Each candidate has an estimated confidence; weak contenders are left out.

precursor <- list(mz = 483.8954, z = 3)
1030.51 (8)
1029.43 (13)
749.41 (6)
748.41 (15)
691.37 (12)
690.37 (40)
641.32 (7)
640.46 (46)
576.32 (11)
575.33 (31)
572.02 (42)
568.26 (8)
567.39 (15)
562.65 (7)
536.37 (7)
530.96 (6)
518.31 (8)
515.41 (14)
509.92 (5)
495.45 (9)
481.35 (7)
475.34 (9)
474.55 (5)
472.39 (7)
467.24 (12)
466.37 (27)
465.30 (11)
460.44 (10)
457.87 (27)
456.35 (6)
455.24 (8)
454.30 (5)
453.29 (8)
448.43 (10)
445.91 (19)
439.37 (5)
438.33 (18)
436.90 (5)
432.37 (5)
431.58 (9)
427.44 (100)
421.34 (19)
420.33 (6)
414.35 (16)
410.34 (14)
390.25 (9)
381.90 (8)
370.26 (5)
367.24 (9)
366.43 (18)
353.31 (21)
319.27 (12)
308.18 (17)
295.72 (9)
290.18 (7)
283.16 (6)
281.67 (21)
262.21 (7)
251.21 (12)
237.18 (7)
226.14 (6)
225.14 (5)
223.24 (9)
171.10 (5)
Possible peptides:
- AVHLDSHN[+0.9840]GGAAGDK (0.99)
Modified residues: deamidation on N8 | Bonds covered: 13 of 14 | Measured neutral mass: 1448.664 Da | Stretches of unproven order: D14-K15
Peak labels: 171.10 = b2 | 262.21 = y2 | 290.18 = b3-H2O | 308.18 = b3 | 319.27 = y3 | 390.25 = y4 | 414.35 = y9++ | 421.34 = b4 | 427.44 = y13+++ | 438.33 = b8++ | 457.87 = y10++ or b9-H2O++ | 460.44 = y14+++ | 495.45 = b10++ | 515.41 = y11++ | 518.31 = y6 | 530.96 = b11++ | 536.37 = b5 | 572.02 = y12++ | 575.33 = y7 | 576.32 = y7 M+1 | 640.46 = y13++ | 690.37 = y8 | 691.37 = y8 M+1 | 1029.43 = y11 | 1030.51 = y11 M+1

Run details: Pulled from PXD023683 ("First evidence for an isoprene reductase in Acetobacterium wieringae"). Recorded for this sample: organism: enrichment culture (Acetobacterium wieringae and Comamonas sp.); material: cells; medium: H2/bicarbonate minimal medium; treatment: no isoprene; time: 10 days. Proteins were digested with trypsin. Mass spectrometer Orbitrap Fusion Lumos, fragmentation HCD. Low-resolution MS/MS; allow 0.5 m/z on fragment masses.